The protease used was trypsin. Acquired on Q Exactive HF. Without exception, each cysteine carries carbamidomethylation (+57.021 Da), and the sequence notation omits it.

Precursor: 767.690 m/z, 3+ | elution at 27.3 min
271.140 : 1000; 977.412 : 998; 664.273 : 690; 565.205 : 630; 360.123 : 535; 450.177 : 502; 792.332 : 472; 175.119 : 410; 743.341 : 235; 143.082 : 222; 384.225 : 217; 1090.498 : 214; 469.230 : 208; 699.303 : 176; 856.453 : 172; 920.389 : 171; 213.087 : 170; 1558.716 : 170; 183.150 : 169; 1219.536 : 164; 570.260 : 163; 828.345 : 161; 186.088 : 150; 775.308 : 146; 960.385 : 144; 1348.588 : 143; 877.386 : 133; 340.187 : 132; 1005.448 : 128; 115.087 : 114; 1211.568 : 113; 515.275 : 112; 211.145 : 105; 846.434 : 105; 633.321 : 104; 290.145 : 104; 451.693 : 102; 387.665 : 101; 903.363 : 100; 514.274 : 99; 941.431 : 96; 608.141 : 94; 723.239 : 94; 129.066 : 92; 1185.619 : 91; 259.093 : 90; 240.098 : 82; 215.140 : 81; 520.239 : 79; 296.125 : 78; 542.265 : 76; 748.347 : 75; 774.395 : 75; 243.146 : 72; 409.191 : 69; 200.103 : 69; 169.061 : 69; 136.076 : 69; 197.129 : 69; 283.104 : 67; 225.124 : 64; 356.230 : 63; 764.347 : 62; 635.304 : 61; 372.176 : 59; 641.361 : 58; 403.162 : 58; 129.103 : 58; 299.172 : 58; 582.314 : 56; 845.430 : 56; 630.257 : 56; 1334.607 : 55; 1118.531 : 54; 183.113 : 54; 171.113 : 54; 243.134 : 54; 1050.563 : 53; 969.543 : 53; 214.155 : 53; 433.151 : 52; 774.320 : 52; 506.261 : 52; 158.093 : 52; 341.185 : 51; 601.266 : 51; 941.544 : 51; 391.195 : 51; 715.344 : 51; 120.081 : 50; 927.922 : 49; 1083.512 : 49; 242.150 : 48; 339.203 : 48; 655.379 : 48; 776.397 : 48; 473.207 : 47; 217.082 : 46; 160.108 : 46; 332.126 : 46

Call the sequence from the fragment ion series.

The precursor at m/z 767.690, charge 3+, has a neutral mass of 2300.048 Da.

y series | from C-terminus | start H2O + H+ (19.018):
y1 175.119: +156.101 = R
y2 290.145: +115.026 = D
y3 450.177: +160.032 = C(+57.02)
y4 565.205: +115.028 = D
y5 664.273: +99.068 = V
y6 792.332: +128.059 = Q
y7 920.389: +128.057 = Q
y8 977.412: +57.023 = G
y9 1090.498: +113.086 = L/I
y10 1219.536: +129.038 = E
y11 1348.588: +129.052 = E
y13 1558.716: +210.128 = a gap that fits L/I + P (order open)
What is left from the last y ion to MH+: 742.34 = an open gap

b ladder (N-terminus first), start = proton (1.007):
b2 143.082: +142.075 = a mass that would fit A + A
b3 271.140: +128.058 = Q
b4 384.225: +113.085 = L/I
b(n) 743.341: +359.116 = an open gap
b(n) 1211.568: +468.227 = an open gap

Combined: [142.075 Da]QL[359.116 Da][210.128 Da]EELGQQVDCDR. These steps give only the mass of each gap. Read L as L or I.

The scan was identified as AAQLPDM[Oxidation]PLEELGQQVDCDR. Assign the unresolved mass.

142.075 Da is AA, whose residues add up to 142.074.
359.116 Da is PDM[Oxidation], whose residues add up to 359.115.
210.128 Da is PL, whose residues add up to 210.137.
Calculated mass 2300.041 Da; observed 2300.048 Da.

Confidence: 0.99
Fragment ions:
* 175.119 = y1
* 290.145 = y2
* 450.177 = y3
* 565.205 = y4
* 283.104 = y4 2+
* 664.273 = y5
* 792.332 = y6
* 920.389 = y7
* 977.412 = y8
* 1090.498 = y9
* 1219.536 = y10
* 1348.588 = y11
* 1558.716 = y13
* 143.082 = b2
* 271.140 = b3
* 384.225 = b4
* 743.341 = b7
* 1211.568 = b11
* 158.093 = y1-NH3
* 433.151 = y3-NH3
* 774.320 = y6-H2O
* 775.308 = y6-NH3
* 387.665 = y6-H2O 2+
* 903.363 = y7-NH3
* 451.693 = y7-H2O 2+
* 960.385 = y8-NH3
* 601.266 = y10-H2O 2+
* 776.397 = b8-CH4SO
* 115.087 = a2
* 243.146 = a3
* 356.230 = a4
* 715.344 = a7
* 171.113 = internal LG
* 183.150 = internal LP-CO
* 186.088 = internal GQ
* 200.103 = internal AQ
* 211.145 = internal LP
* 213.087 = internal PD
* 214.155 = internal QL-CO
* 215.140 = internal LE-CO
* 225.124 = internal LE-H2O
* 242.150 = internal QL
* 243.134 = internal LE
* 259.093 = internal EE
* 299.172 = internal LGQ
* 339.203 = internal QLP
* 340.187 = internal PLE
* 360.123 = internal PDM[Oxidation]
* 372.176 = internal LEE
* 469.230 = internal PLEE
* 473.207 = internal LPDM[Oxidation]
* 570.260 = internal PDM[Oxidation]PL
* 582.314 = internal PLEEL
* 699.303 = internal PDM[Oxidation]PLE